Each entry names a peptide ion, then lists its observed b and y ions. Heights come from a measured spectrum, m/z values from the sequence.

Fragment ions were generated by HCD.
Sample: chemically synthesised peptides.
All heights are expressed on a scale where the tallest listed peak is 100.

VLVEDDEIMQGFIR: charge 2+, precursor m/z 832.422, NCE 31
175.119 37 y1
213.160 100 b2
288.203 17 y2
312.228 14 b3
435.271 4 y3
492.293 30 y4
556.298 5 b5
620.352 28 y5
671.325 4 b6
726.345 5 y12²⁺
751.392 62 y6
800.367 5 b7
864.476 35 y7
913.451 4 b8
993.519 32 y8
1108.546 46 y9
1223.573 75 y10
1352.615 96 y11
1451.683 67 y12

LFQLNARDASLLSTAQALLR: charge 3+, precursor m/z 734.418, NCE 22
175.119 12 y1
261.160 10 b2
288.203 19 y2
386.737 3 y7²⁺
389.218 10 b3
401.287 11 y3
430.253 9 y8²⁺
472.324 18 y4
486.795 12 y9²⁺
515.277 6 b9²⁺
558.793 30 b10²⁺
600.383 36 y5
615.336 59 b11²⁺
616.345 9 b5
671.420 45 y6
671.878 44 b12²⁺
715.394 24 b13²⁺
757.936 7 y14²⁺
765.917 3 b14²⁺
772.468 44 y7
793.455 4 y15²⁺
801.436 6 b15²⁺
850.476 11 y16²⁺
859.500 100 y8
865.465 6 b16²⁺
900.984 14 b17²⁺
907.018 14 y17²⁺
957.526 8 b18²⁺
971.047 19 y18²⁺
972.584 24 y9
1044.582 4 y19²⁺
1116.580 11 b10
1229.664 24 b11
1342.748 8 b12

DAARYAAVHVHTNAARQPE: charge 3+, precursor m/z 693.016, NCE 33
148.060 12 y1
187.071 8 b2
245.113 71 y2
258.108 3 b3
324.659 1 b6²⁺
360.177 2 b7²⁺
373.172 2 y3
409.711 1 b8²⁺
414.210 5 b4
478.241 80 b9²⁺
512.252 54 y9²⁺
527.775 16 b10²⁺
529.273 5 y4
561.786 10 y10²⁺
596.305 16 b11²⁺
600.310 12 y5
630.316 8 y11²⁺
646.828 5 b12²⁺
648.310 4 b6
671.347 17 y6
679.850 2 y12²⁺
703.850 7 b13²⁺
715.368 3 y13²⁺
719.347 26 b7
739.368 8 b14²⁺
750.887 2 y14²⁺
774.887 4 b15²⁺
785.390 49 y7
818.416 100 b8
832.419 5 y15²⁺
852.938 5 b16²⁺
886.438 90 y8
916.967 3 b17²⁺
955.474 40 b9
1023.497 68 y9
1054.543 37 b10
1122.565 13 y10
1259.624 3 y11

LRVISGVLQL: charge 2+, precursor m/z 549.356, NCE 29
132.102 7 y1
260.160 20 y2
270.192 1 b2
313.703 1 b6²⁺
363.237 10 b7²⁺
369.261 1 b3
373.245 6 y3
419.779 7 b8²⁺
472.313 1 y4
482.345 6 b4
483.808 2 b9²⁺
569.377 3 b5
616.366 1 y6
626.398 12 b6
725.467 100 b7
838.551 62 b8
966.609 12 b9
984.620 1 y9

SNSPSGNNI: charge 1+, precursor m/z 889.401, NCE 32
202.082 10 b2
246.145 5 y2
289.114 11 b3
360.188 3 y3
386.167 3 b4
417.209 3 y4
473.199 3 b5
504.241 3 y5
530.221 4 b6
601.294 100 y6
644.263 5 b7
688.326 29 y7
758.306 5 b8

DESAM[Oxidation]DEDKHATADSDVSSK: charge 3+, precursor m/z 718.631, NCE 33
147.113 23 y1
234.145 29 y2
245.077 100 b2
321.177 45 y3
332.109 34 b3
403.146 9 b4
420.245 45 y4
550.181 8 b5
559.260 25 y11²⁺
587.719 8 b10²⁺
622.304 30 y6
673.762 7 b12²⁺
680.821 6 y13²⁺
737.331 25 y7
745.342 18 y14²⁺
802.855 46 y15²⁺
808.368 31 y8
876.373 51 y16²⁺
909.416 57 y9
911.892 34 y17²⁺
955.408 53 y18²⁺
980.453 38 y10
1117.512 15 y11

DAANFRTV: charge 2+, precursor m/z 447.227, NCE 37
118.086 5 y1
187.071 100 b2
219.134 10 y2
258.108 8 b3
261.655 1 y4²⁺
372.151 1 b4
375.235 20 y3
522.303 55 y4
636.346 77 y5
675.321 2 b6
707.383 79 y6
778.421 2 y7

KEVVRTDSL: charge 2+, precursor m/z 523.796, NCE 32
132.102 4 y1
219.134 4 y2
258.145 5 b2
357.213 4 b3
357.219 4 b6²⁺
414.732 12 b7²⁺
456.282 1 b4
458.248 4 b8²⁺
591.310 9 y5
612.383 1 b5
690.378 24 y6
789.446 77 y7
828.457 5 b7
915.489 2 b8
918.489 100 y8

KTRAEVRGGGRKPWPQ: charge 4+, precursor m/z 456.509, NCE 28
147.076 19 y1
244.129 21 y2
413.235 100 y11³⁺
527.302 91 b14³⁺
559.653 19 b15³⁺
586.331 32 b5

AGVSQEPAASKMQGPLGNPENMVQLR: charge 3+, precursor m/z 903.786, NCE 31
129.066 4 b2
175.119 21 y1
228.134 22 b3
288.203 10 y2
315.166 13 b4
416.262 15 y3
443.225 10 b5
493.758 21 y8²⁺
515.330 11 y4
572.267 28 b6
646.370 6 y5
684.359 11 y12²⁺
760.413 25 y6
862.425 7 b18²⁺
889.456 8 y7
898.427 11 b10
906.466 10 y16²⁺
949.982 8 y17²⁺
985.501 11 y18²⁺
986.509 99 y8
1069.546 100 y20²⁺
1100.552 19 y9
1134.067 11 y21²⁺
1157.562 35 b12
1157.573 35 y10
1198.096 7 y22²⁺
1241.613 16 y23²⁺
1367.710 20 y12
1424.731 37 y13
1552.779 15 b16
1552.790 15 y14
1683.831 9 y15

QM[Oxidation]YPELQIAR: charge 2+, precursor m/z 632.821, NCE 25
175.119 9 y1
246.156 13 y2
276.101 25 b2
359.240 13 y3
413.743 65 y7²⁺
439.165 10 b3
487.299 19 y4
495.274 24 y8²⁺
568.792 1 y9²⁺
600.383 18 y5
665.260 1 b5
729.425 9 y6
778.344 1 b6
826.478 100 y7
906.403 1 b7
989.541 41 y8
1019.487 1 b8
1090.524 1 b9
1136.577 1 y9

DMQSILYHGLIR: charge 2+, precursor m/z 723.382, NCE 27
175.119 24 y1
247.075 12 b2
288.203 12 y2
375.133 23 b3
401.287 8 y3
436.261 4 y7²⁺
458.309 32 y4
462.165 29 b4
492.803 5 y8²⁺
536.319 10 y9²⁺
575.249 8 b5
595.367 42 y5
600.348 28 y10²⁺
665.869 18 y11²⁺
688.333 11 b6
758.431 66 y6
851.397 5 b7
871.515 100 y7
984.599 25 y8
988.456 7 b8
1071.631 58 y9
1158.561 5 b10
1199.690 13 y10
1271.645 5 b11